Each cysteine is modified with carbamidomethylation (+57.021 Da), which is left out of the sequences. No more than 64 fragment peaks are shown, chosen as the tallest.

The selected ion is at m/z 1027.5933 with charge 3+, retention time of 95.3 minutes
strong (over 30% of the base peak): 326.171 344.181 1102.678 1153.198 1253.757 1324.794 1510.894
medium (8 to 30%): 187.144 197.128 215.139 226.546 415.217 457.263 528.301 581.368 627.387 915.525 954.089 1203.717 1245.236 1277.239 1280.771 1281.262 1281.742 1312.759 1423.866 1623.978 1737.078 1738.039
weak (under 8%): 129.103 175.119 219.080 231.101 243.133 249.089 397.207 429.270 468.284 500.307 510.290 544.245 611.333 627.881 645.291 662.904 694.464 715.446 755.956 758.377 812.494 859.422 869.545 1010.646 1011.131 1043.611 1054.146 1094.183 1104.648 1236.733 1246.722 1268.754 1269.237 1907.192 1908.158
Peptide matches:
1) LTELAM[Oxidation]TTPSLGLLLSVAPIKAEKEVIAR | confident
Formula: C138H242N34O42S
Calculated mass: 3079.7567 Da
Precursor mass error: +0.5 ppm
Share of listed intensity explained: 80%
Bond coverage: 19 of 28
Protein: Alcohol dehydrogenase, class IV (Ferpe_1767, H9UE77)
Taxon: Fervidobacterium pennivorans
Precursor neutral mass: 3079.758 Da
Stretches of unproven order: L1-T2, S10-L11, G12-L13, P19-I20, A22-E23, K24-A28
Marked peaks: 175.119 y1; 187.144 a2; 197.128 b2-H2O; 215.139 b2; 219.080 internal-AM[Oxidation]; 243.133 internal-EL; 249.089 internal-M[Oxidation]T; 326.171 b3-H2O; 344.181 b3; 415.217 internal-TELA; 429.270 a4; 457.263 b4; 468.284 internal-PSLGL; 500.307 a5; 510.290 b5-H2O; 528.301 b5; 581.368 internal-PSLGLL; 627.387 y11^2; 662.904 y12^2; 715.446 y6; 755.956 y14^2; 758.377 b7-H2O; 812.494 y15^2; 859.422 b8-H2O; 915.525 y8; 954.089 y18^2; 1043.611 y9; 1054.146 y20^2; 1102.678 y21^2; 1153.198 y22^2; 1203.717 y23^2; 1236.733 y11-NH3; 1245.236 y24-CH4SO^2; 1253.757 y11; 1277.239 y24^2; 1312.759 y25^2; 1324.794 y12; 1423.866 y13; 1510.894 y14; 1623.978 y15; 1737.078 y16

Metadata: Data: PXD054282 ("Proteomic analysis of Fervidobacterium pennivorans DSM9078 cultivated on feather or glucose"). The sample originates from Fervidobacterium pennivorans DSM 9078. Sample conditions: strain: DSM 9078; genome: CP003260. The peptides result from digestion with trypsin. These spectra were measured on Orbitrap Exploris 480.